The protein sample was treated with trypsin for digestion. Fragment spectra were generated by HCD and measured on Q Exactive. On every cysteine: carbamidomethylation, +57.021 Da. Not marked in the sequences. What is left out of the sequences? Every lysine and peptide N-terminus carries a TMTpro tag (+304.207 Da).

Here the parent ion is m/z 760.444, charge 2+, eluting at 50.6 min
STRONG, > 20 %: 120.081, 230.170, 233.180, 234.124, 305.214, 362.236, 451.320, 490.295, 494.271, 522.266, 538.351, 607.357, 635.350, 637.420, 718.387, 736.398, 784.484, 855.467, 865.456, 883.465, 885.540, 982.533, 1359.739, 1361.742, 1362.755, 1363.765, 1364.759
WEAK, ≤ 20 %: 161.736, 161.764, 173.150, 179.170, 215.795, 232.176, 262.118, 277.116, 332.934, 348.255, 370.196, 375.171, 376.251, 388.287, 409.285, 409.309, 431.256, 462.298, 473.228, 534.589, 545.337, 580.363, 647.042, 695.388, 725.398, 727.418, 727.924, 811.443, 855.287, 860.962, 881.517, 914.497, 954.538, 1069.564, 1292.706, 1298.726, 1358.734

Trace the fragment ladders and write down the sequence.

Neutral precursor mass: 1518.873 Da, from m/z 760.444 at charge 2+.

From the C-terminus, the y series, with water plus one proton (19.018) as its origin:
y1 451.320: +432.302 = K(+304.21)
y2 538.351: +87.031 = S
y3 637.420: +99.069 = V
y4 784.484: +147.064 = F
y5 885.540: +101.056 = T
Going from the last y ion to the whole peptide (MH+): 634.34 = an open gap

Reading from the N-terminal end, the b series starts at a proton (1.007):
b1 362.236: +361.229 = G with the terminal +304.21
b2 522.266: +160.030 = C(+57.02)
b3 635.350: +113.084 = L/I
b4 736.398: +101.048 = T
b5 883.465: +147.067 = F
b6 982.533: +99.068 = V
b7 1069.564: +87.031 = S
Last b -> MH+ - H2O (whole peptide): 432.31 = K(+304.21)

Spectrum assigned to GCLTFVSK (calc. 1518.873 Da). These steps cannot tell L from I.

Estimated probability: 99%
Annotation: y(1) = 451.32 | y(2) = 538.35 | y(3) = 637.42 | y(4) = 784.48 | y(5) = 885.54 | b(1) = 362.24 | b(2) = 522.27 | b(3) = 635.35 | b(4) = 736.40 | b(5) = 883.47 | b(6) = 982.53 | b(7) = 1069.56 | b(4)-H2O = 718.39 | b(5)-H2O = 865.46 | a(2) = 494.27 | a(3) = 607.36 | a(5) = 855.47 | a(6) = 954.54 | internal-CLT = 375.17 | imm F = 120.08 | intact tag = 305.21